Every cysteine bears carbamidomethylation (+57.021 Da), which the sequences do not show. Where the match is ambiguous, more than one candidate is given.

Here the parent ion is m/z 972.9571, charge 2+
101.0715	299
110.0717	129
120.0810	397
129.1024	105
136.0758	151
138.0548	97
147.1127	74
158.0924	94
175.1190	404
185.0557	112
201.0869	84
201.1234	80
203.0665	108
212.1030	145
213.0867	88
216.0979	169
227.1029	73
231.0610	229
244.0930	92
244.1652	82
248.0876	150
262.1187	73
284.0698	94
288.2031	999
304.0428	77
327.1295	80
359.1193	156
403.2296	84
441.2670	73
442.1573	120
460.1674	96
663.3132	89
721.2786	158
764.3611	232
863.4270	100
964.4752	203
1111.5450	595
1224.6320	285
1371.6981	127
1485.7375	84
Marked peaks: 175.1190 -> y1, 288.2031 -> y2, 403.2296 -> y3, 663.3132 -> y5, 764.3611 -> y6, 863.4270 -> y7, 964.4752 -> y8, 1111.5450 -> y9, 1224.6320 -> y10, 1371.6981 -> y11, 1485.7375 -> y12, 231.0610 -> b2, 359.1193 -> b3, 460.1674 -> b4, 721.2786 -> b6, 158.0924 -> y1-NH3, 442.1573 -> b4-H2O, 203.0665 -> a2, 201.1234 -> int(TV), 216.0979 -> int(TN), 244.0930 -> int(DQ), 262.1187 -> int(NF), 101.0715 -> immonium Q, 120.0810 -> immonium F
Top candidate: DDQTNFIFTVTMEDLR
Probability: 0.99
PTMs: none
Share of listed intensity explained: 77%
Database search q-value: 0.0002

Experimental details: Taxon: Rattus norvegicus. Conditions of this sample: method: nanoLC-MS/MS, data-dependent acquisition, label-free. The protease used was trypsin.